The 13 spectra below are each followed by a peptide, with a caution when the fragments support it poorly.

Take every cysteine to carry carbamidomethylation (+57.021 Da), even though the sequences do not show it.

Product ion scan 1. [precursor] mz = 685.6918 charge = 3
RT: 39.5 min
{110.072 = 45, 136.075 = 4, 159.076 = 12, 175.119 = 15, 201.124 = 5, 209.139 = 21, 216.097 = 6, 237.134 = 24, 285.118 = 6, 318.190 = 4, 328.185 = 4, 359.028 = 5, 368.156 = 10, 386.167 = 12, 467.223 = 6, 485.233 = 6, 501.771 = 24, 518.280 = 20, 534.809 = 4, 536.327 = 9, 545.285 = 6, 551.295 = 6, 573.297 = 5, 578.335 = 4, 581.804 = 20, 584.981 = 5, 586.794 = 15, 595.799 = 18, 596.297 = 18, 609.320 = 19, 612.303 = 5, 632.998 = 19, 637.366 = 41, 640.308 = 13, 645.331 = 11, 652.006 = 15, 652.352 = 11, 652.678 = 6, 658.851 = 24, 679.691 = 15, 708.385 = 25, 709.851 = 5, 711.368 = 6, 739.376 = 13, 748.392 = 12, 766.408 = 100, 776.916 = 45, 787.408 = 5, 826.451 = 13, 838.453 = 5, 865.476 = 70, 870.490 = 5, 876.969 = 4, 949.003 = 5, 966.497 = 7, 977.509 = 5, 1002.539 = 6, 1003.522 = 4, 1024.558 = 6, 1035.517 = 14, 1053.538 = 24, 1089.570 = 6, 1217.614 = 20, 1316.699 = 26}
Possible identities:
1) TGGSTVHVVGASHVETFLTR 99%
Elemental formula: C89H143N27O29 | Intensity explained: 85% | Measured neutral mass: 2054.054 Da | Order not fixed by the main ion series: G10-A11, F17-T19
Fragment matches: y1 +R 175.119 | y4 +FLT 536.327 | y5 +T 637.366 | y6 +E 766.408 | y7 +V 865.476 | y8 +H 1002.539 | y8^2+ 501.771 | y9 +S 1089.570 | y9^2+ 545.285 | y11 +GA 1217.614 | y11^2+ 609.320 | y12 +V 1316.699 | y12^2+ 658.851 | y13^2+ +V 708.385 | y14^2+ +H 776.916 | y15^2+ +V 826.451 | y16^2+ +T 876.969 | y18^2+ +GS 949.003 | y18^3+ 632.998 | y19^2+ +G 977.509 | y19^3+ 652.006 | b2 +TG 159.076 | b3 +G 216.097 | b7 640.308 | b8 +V 739.376 | b9 +V 838.453 | b11 +GA 966.497 | b12 +S 1053.538 | b13^2+ +H 595.799 | b14^2+ +V 645.331 | b15^2+ +E 709.851 | y6-18 748.392 | b4-18 285.118 | b5-18 386.167 | b6-18 485.233 | b12-18 1035.517 | b13-18^2+ 586.794 | prec-18^3+ 679.691 | internal TV 201.124 | internal VH-28 209.139 | internal VH 237.134 | internal HVET 467.223 | immonium H 110.072 | b13^2+ isotope 596.297

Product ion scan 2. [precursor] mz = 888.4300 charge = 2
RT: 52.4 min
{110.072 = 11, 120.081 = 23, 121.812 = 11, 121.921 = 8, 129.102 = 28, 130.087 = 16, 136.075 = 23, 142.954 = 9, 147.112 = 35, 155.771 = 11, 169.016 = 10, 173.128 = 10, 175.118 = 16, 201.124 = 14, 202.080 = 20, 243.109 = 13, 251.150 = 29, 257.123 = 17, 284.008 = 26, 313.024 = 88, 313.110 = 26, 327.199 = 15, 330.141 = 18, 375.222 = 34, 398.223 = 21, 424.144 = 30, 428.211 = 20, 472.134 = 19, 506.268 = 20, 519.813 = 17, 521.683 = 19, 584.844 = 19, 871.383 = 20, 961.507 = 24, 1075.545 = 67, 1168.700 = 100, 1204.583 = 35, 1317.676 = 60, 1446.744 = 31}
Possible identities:
1) SNQQLENDLNLMDIK picked at isotope +1 70%
2) SNQQ[Deamidated]LENDLNLMDIK 15%
Deamidation and a 13C precursor both add about 1 Da.
Measured neutral mass: 1774.845 Da (M+1 peak)
Fragment matches (best match): y1 +K 147.112 | y3 +DI 375.222 | y4 +M 506.268 | y8 961.507 | y9 +N 1075.545 | y10 +E 1204.583 | y11 +L 1317.676 | b2 +SN 202.080 | b3 +Q 330.141 | y1-18 129.102 | y1-17 130.087 | b3-17 313.110

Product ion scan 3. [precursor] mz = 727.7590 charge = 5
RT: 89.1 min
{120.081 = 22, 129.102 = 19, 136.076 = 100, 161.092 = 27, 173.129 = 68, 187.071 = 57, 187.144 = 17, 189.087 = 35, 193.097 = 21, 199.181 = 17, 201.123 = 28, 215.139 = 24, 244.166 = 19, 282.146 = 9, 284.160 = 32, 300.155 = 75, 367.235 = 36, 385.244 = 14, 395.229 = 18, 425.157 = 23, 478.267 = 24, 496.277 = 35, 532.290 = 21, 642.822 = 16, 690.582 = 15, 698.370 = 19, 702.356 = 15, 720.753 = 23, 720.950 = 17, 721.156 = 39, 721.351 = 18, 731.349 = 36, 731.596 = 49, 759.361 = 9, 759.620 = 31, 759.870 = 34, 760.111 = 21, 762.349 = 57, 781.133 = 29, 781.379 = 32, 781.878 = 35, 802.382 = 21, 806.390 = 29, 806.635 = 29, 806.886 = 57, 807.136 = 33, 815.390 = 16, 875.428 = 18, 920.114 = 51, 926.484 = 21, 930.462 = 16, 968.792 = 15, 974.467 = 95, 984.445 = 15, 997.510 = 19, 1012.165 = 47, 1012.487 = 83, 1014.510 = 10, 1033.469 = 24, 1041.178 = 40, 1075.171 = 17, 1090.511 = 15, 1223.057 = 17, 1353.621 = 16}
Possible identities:
1) EGLLTSLYSQVHQIVNNWRDDQYLDDCKPK 90%
Elemental formula: C159H244N44O52S | Intensity explained: 37% | Measured neutral mass: 3633.759 Da | Order not fixed by the main ion series: E1-G2, L4-T5, S9-V11, H12-I14, V15-Y23, C27-K28, P29-K30
Fragment matches: y2 +PK 244.166 | y4 +CK 532.290 | y6 +DD 762.349 | y7 +L 875.428 | y16^2+ 1033.469 | y19^3+ +HQI 815.390 | y22^3+ +SQV 920.114 | y23^3+ +Y 974.467 | y24^3+ +L 1012.165 | y25^3+ +S 1041.178 | b2 +EG 187.071 | b3 +L 300.155 | y1-18 129.102 | b3-18 282.146 | b4-18 395.229 | b5-18 496.277 | internal GLLT 385.244 | immonium Y 136.076

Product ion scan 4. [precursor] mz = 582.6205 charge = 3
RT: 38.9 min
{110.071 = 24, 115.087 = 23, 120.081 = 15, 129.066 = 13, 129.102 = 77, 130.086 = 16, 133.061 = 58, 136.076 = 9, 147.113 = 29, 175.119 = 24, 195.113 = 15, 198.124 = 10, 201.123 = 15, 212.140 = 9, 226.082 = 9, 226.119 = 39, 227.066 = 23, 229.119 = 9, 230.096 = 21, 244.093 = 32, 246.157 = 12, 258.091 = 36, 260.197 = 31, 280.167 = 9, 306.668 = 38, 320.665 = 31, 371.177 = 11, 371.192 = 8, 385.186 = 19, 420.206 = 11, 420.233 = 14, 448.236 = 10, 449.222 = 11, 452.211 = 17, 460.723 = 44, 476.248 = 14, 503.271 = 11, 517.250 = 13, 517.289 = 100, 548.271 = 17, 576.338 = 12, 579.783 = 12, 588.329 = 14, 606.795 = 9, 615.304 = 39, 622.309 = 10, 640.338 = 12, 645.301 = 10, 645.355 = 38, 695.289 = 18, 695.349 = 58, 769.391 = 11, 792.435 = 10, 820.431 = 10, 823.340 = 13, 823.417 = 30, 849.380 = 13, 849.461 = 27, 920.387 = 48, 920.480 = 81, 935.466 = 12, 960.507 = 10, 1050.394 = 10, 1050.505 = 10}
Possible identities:
1) KM[Oxidation]GLGHEQGFGAPCLK 99%
Elemental formula: C75H120N22O22S2 | Intensity explained: 37% | Measured neutral mass: 1744.840 Da | Order not fixed by the main ion series: K1-G5, G9-F10
Fragment matches: y1 +K 147.113 | y2 +L 260.197 | y3 +C 420.233 | y4 +P 517.289 | y5 +A 588.329 | y6 +G 645.355 | y11^2+ 622.309 | b5 503.271 | b6 +H 640.338 | b6^2+ 320.665 | b7^2+ +E 385.186 | b8^2+ +Q 449.222 | b11^2+ +GFG 579.783 | b12^2+ +A 615.304 | y1-18 129.102 | y1-17 130.086 | b2-64 212.140 | b12-17^2+ 606.795 | internal PCL 371.177 | immonium H 110.071 | immonium F 120.081

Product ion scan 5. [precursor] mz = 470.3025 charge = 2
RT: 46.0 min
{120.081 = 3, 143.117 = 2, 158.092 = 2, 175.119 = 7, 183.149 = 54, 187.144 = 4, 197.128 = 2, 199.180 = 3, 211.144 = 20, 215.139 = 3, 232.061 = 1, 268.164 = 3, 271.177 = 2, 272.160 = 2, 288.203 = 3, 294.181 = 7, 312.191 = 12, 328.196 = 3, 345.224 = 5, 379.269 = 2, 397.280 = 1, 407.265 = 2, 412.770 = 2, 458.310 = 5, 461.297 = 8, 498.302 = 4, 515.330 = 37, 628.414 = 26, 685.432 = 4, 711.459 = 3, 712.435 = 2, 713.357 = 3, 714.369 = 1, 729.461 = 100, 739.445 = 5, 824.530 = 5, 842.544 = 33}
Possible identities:
1) PLTLGLGLR 99%
Elemental formula: C43H78N12O11 | Intensity explained: 92% | Measured neutral mass: 938.590 Da | Order not fixed by the main ion series: none
Fragment matches: y1 +R 175.119 | y2 +L 288.203 | y3 +G 345.224 | y4 +L 458.310 | y5 +G 515.330 | y6 +L 628.414 | y7 +T 729.461 | y8 +L 842.544 | b2 +PL 211.144 | b3 +T 312.191 | y1-17 158.092 | y2-17 271.177 | y3-17 328.196 | y5-17 498.302 | y7-17 712.435 | y8-18 824.530 | y8-18^2+ 412.770 | b3-18 294.181 | b4-18 407.265 | a2 183.149 | prec-18^2+ 461.297 | internal LT-28 187.144 | internal LT-18 197.128 | internal LT 215.139 | internal TLG 272.160

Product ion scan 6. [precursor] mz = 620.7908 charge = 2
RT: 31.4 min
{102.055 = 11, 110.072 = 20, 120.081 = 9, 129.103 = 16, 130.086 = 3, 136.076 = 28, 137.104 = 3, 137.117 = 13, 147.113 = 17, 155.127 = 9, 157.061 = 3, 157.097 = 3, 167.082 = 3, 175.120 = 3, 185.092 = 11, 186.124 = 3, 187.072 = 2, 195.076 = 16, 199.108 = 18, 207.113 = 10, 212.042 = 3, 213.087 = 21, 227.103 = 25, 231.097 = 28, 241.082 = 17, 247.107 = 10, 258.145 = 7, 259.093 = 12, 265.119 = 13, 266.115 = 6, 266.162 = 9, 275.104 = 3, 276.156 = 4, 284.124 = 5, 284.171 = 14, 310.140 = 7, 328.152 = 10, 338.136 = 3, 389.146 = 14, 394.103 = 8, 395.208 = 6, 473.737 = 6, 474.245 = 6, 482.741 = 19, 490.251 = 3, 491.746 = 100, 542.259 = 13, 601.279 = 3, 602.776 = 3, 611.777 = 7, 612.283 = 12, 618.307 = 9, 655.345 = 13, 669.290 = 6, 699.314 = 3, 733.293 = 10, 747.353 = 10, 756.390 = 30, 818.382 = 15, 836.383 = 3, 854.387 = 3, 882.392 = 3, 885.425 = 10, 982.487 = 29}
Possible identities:
1) EEPETIEEHK 99%
Elemental formula: C52H81N13O22 | Intensity explained: 60% | Measured neutral mass: 1239.567 Da | Order not fixed by the main ion series: none
Fragment matches: y1 +K 147.113 | y2 +H 284.171 | y4 +EE 542.259 | y5 +I 655.345 | y6 +T 756.390 | y7 +E 885.425 | y8 +P 982.487 | y8^2+ 491.746 | b2 +EE 259.093 | b6 699.314 | y1-18 129.103 | y1-17 130.086 | y2-18 266.162 | y3-18 395.208 | y8-18^2+ 482.741 | b2-18 241.082 | b3-18 338.136 | a1 102.055 | a2 231.097 | a3 328.152 | prec-18^2+ 611.777 | prec-17^2+ 612.283 | internal EP-28 199.108 | internal EP 227.103 | immonium H 110.072

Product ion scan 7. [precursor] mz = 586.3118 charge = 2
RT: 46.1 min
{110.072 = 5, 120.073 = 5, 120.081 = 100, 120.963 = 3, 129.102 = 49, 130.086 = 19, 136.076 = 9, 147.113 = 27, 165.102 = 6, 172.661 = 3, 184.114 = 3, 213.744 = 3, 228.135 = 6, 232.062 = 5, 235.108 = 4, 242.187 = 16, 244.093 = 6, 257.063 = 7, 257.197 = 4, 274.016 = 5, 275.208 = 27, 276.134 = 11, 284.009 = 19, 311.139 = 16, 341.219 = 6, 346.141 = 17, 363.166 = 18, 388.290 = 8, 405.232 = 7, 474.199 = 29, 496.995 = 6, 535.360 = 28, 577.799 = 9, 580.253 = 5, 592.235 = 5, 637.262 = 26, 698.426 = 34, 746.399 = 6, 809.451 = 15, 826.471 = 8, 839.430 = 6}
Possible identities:
1) [Gln->pyro-Glu]-QSFQYFLKK 99%
Elemental formula: C58H82N12O14 | Intensity explained: 80% | Measured neutral mass: 1170.609 Da | Order not fixed by the main ion series: Q1-F3
Fragment matches: y1 +K 147.113 | y2 +K 275.208 | y3 +L 388.290 | y4 +F 535.360 | y5 +Y 698.426 | b3 +[Gln->pyro-Glu]-QSF 346.141 | b4 +Q 474.199 | b5 +Y 637.262 | y1-18 129.102 | y1-17 130.086 | y2-18 257.197 | y6-17 809.451 | y6-17^2+ 405.232 | prec-17^2+ 577.799 | internal SF 235.108 | internal LK 242.187 | internal FQ 276.134 | internal YF 311.139 | internal SFQ 363.166 | immonium F 120.081 | immonium Y 136.076

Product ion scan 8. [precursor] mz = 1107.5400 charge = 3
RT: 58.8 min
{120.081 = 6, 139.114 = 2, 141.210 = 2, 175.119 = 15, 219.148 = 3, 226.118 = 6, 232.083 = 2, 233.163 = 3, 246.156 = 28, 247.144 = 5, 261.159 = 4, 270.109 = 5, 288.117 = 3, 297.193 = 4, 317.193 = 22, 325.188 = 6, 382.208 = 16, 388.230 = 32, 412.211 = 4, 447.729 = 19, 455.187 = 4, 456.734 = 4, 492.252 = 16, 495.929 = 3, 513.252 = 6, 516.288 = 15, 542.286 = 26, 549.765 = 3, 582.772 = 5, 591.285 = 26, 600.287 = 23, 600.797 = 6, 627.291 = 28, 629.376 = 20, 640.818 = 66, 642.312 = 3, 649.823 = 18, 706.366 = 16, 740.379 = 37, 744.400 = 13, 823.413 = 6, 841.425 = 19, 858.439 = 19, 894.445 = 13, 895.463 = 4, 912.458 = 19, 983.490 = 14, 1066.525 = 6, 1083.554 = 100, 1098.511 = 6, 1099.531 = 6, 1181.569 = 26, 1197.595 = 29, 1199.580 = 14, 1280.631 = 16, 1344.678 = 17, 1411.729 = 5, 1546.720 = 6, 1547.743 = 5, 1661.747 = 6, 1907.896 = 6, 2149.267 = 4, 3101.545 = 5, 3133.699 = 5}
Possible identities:
1) [Acetyl]-AGGVGMNLTAADTVIFVDSDFNPQNDLQAAAR 90%
Elemental formula: C142H222N40O50S | Intensity explained: 47% | Measured neutral mass: 3319.598 Da | Order not fixed by the main ion series: A1-I15, F16-V17, S19-D20, P23-Q24
Fragment matches: y1 +R 175.119 | y2 +A 246.156 | y3 +A 317.193 | y4 +A 388.230 | y5 +Q 516.288 | y6 +L 629.376 | y7 +D 744.400 | y8 +N 858.439 | y10 +PQ 1083.554 | y10^2+ 542.286 | y11 +N 1197.595 | y12 +F 1344.678 | y14 +SD 1546.720 | y15 +D 1661.747 | y17 +FV 1907.896 | y8-17 841.425 | y10-17 1066.525 | internal FV-28 219.148 | internal PQ 226.118 | internal IF-28 233.163 | internal FV 247.144 | internal IF 261.159 | internal ADT-18 270.109 | internal ADT 288.117 | internal PQND 455.187 | immonium F 120.081

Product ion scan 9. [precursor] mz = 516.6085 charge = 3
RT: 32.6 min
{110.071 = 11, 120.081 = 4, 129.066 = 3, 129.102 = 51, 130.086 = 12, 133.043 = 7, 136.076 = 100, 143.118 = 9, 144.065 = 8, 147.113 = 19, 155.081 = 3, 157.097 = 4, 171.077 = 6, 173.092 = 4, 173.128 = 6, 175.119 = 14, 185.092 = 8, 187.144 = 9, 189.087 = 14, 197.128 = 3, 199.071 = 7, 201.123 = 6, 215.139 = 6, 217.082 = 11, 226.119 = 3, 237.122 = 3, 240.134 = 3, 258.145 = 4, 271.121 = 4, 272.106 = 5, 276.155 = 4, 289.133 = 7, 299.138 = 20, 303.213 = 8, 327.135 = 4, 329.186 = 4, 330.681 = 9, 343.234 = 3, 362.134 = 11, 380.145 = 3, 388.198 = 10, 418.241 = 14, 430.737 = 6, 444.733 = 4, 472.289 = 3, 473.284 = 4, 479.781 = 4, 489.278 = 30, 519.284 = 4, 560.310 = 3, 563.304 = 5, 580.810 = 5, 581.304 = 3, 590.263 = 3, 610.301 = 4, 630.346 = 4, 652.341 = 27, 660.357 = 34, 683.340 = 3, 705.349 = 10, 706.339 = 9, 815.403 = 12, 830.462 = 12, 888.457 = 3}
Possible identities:
1) CKVSN[Deamidated]KGLPSSIEK 99%
Elemental formula: C65H114N18O23S | Intensity explained: 32% | Measured neutral mass: 1546.804 Da | Order not fixed by the main ion series: C1-K2, S4-N5, G7-L8, S10-I12
Fragment matches: y1 +K 147.113 | y2 +E 276.155 | y5 +SSI 563.304 | y6 +P 660.357 | y6^2+ 330.681 | y8 +GL 830.462 | y9^2+ +K 479.781 | y11^2+ +SN[Deamidated] 580.810 | y12^2+ +V 630.346 | b2 +CK 289.133 | b3 +V 388.198 | b5 +SN[Deamidated] 590.263 | b8 +KGL 888.457 | b8^2+ 444.733 | y1-18 129.102 | y1-17 130.086 | y2-18 258.145 | b2-18 271.121 | b2-17 272.106 | a1 133.043

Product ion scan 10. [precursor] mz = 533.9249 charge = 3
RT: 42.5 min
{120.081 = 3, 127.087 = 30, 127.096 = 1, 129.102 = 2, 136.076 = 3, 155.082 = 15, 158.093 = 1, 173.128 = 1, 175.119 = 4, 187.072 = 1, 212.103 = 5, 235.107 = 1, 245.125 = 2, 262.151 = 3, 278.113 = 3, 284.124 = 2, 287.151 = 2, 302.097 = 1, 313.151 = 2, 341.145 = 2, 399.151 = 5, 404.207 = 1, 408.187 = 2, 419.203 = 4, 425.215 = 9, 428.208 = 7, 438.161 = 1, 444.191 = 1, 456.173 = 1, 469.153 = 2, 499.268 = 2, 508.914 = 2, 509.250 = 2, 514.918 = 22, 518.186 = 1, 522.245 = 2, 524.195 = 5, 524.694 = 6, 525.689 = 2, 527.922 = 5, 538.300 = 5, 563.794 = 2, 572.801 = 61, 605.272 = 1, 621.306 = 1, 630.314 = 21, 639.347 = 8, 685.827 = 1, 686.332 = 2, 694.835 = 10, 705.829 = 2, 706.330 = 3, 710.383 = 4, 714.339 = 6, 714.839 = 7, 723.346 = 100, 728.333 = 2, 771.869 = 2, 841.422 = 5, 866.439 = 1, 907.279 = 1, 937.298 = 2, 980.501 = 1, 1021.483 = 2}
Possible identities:
1) GPGEDFRMATLYSR 99%
Elemental formula: C69H106N20O22S | Intensity explained: 87% | Measured neutral mass: 1598.753 Da | Order not fixed by the main ion series: none
Fragment matches: y1 +R 175.119 | y2 +S 262.151 | y3 +Y 425.215 | y4 +L 538.300 | y5 +T 639.347 | y6 +A 710.383 | y7 +M 841.422 | y8^2+ +R 499.268 | y9^2+ +F 572.801 | y10^2+ +D 630.314 | y11^2+ +E 694.835 | y12^2+ +G 723.346 | y13^2+ +P 771.869 | y13^3+ 514.918 | b2 +GP 155.082 | b3 +G 212.103 | b4 +E 341.145 | b5 +D 456.173 | y1-17 158.093 | y2-17 245.125 | y3-17 408.187 | y8-17 980.501 | y9-18^2+ 563.794 | y10-18^2+ 621.306 | y11-18^2+ 685.827 | y12-18^2+ 714.339 | y12-17^2+ 714.839 | b5-18 438.161 | a2 127.087 | a4 313.151 | prec-18^3+ 527.922 | internal GE 187.072 | internal PGE 284.124 | internal GED 302.097 | internal PGED 399.151 | internal DFR 419.203 | immonium F 120.081 | immonium Y 136.076 | y11-18^2+ isotope 686.332

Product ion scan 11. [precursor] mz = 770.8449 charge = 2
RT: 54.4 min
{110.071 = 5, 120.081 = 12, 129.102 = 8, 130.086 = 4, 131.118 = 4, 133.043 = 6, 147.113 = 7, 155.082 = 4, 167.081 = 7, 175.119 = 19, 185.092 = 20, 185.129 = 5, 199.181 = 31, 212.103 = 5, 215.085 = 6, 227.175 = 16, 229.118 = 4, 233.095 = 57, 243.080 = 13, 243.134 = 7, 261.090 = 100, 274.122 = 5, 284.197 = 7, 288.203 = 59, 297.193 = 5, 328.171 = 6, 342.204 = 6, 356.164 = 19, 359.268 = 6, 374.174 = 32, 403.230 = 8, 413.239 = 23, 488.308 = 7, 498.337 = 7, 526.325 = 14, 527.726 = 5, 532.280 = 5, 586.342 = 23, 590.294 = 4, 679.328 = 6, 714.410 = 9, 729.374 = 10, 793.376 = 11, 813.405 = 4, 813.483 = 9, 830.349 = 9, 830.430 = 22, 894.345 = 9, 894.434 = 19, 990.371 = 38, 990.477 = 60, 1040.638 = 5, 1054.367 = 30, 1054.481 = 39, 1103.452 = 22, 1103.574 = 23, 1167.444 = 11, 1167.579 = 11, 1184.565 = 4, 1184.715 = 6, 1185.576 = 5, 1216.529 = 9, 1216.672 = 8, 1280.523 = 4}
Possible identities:
1) EMLICTNM[Oxidation]EDLR 99%
Elemental formula: C61H105N17O23S3 | Intensity explained: 32% | Measured neutral mass: 1539.675 Da | Order not fixed by the main ion series: E1-M2, I4-E9
Fragment matches: y1 +R 175.119 | y2 +L 288.203 | y3 +D 403.230 | b2 +EM 261.090 | b3 +L 374.174 | b2-18 243.080 | b3-18 356.164 | a2 233.095 | immonium C(cam) 133.043

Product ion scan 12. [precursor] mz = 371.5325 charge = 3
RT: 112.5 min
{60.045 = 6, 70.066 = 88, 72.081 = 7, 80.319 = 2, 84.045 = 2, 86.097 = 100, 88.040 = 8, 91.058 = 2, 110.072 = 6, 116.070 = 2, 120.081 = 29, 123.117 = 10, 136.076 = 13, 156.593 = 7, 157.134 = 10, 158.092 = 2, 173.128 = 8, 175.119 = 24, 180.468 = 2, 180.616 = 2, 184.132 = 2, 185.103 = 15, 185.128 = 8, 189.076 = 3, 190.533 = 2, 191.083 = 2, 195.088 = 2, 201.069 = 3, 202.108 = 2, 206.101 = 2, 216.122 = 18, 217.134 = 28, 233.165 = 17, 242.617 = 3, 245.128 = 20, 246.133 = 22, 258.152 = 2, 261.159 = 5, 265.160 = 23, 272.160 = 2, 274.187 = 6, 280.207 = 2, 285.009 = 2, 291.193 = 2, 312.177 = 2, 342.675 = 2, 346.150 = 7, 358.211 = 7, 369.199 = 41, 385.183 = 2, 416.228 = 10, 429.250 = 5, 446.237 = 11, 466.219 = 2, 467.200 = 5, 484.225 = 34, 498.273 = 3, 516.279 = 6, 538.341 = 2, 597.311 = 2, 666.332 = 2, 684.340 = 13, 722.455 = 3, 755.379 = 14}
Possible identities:
1) PFLASLDGHR 99%
Elemental formula: C50H77N15O14 | Intensity explained: 75% | Measured neutral mass: 1111.576 Da | Order not fixed by the main ion series: P1-F2
Fragment matches: y1 +R 175.119 | y2 +H 312.177 | y2^2+ 156.593 | y3 +G 369.199 | y3^2+ 185.103 | y4 +D 484.225 | y4^2+ 242.617 | y5 +L 597.311 | y6 +S 684.340 | y6^2+ 342.675 | y7 +A 755.379 | b2 +PF 245.128 | b3 +L 358.211 | b4 +A 429.250 | b5 +S 516.279 | y1-17 158.092 | y4-18 466.219 | y4-17 467.200 | y6-18 666.332 | b5-18 498.273 | a2 217.134 | internal LA-28 157.134 | internal LA 185.128 | internal GH 195.088 | internal FL-28 233.165 | internal FL 261.159 | internal LAS 272.160 | immonium S 60.045 | immonium P 70.066 | immonium L/I 86.097 | immonium D 88.040 | immonium H 110.072 | immonium F 120.081

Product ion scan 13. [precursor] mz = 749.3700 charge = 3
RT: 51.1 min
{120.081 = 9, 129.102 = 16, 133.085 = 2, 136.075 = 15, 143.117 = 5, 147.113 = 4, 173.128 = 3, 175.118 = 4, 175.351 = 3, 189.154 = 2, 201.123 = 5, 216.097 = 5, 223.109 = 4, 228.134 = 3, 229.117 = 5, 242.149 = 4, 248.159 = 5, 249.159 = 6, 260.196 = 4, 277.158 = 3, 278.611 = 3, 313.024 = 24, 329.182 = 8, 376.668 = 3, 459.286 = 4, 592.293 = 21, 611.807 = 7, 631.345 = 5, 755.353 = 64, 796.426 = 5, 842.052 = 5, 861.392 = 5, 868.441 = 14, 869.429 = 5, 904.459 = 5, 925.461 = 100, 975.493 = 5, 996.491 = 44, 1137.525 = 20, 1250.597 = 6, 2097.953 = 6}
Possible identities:
1) IKDFLQ[Deamidated]GSSCIAGIYNETTK 90%
Elemental formula: C98H156N24O34S | Intensity explained: 69% | Measured neutral mass: 2245.088 Da | Order not fixed by the main ion series: I1-C10, N16-T18
Fragment matches: y1 +K 147.113 | y2 +T 248.159 | y5 +NET 592.293 | y6 +Y 755.353 | y7 +I 868.441 | y8 +G 925.461 | y9 +A 996.491 | b10 1137.525 | b11 +I 1250.597 | y1-18 129.102 | internal IAG 242.149 | immonium F 120.081 | immonium Y 136.075

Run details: Species sampled: Homo sapiens. Protease for the digest: trypsin. Fragment ions were generated by HCD.